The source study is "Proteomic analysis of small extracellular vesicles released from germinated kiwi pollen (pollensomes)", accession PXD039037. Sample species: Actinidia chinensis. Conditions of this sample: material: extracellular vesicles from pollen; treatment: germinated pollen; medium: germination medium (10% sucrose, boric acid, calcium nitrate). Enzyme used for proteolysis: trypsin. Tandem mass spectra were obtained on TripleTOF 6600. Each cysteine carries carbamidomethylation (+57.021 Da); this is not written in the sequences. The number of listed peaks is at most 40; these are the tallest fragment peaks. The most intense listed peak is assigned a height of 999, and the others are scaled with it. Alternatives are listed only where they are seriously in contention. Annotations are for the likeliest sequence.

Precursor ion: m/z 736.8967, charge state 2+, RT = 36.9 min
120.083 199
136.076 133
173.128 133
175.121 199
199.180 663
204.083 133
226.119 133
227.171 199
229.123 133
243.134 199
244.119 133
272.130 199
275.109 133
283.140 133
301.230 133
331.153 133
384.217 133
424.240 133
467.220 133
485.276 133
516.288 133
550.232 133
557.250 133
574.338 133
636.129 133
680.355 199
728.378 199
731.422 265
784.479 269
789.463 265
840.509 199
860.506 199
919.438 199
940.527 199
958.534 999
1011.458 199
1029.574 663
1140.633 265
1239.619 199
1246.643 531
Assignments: 574.338 -> y4+, 784.479 -> y6+ +PL, 958.534 -> y8+ +SS, 1029.574 -> y9+ +A, 1246.643 -> y11+ +GC, 680.355 -> y12++ +L, 227.171 -> b2+ +LL, 940.527 -> y8-H2O+, 199.180 -> a2+, 728.378 -> precursor-NH3++
Candidates, best first: {"LLGCASSPLQIWK": "firm, 99%"}
Molecular formula: C67H109N17O18S
Precursor mass error: -4.7 ppm
Intensity explained: 45%
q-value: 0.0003
Organism: Actinidia chinensis
Neutral mass: 1471.779 Da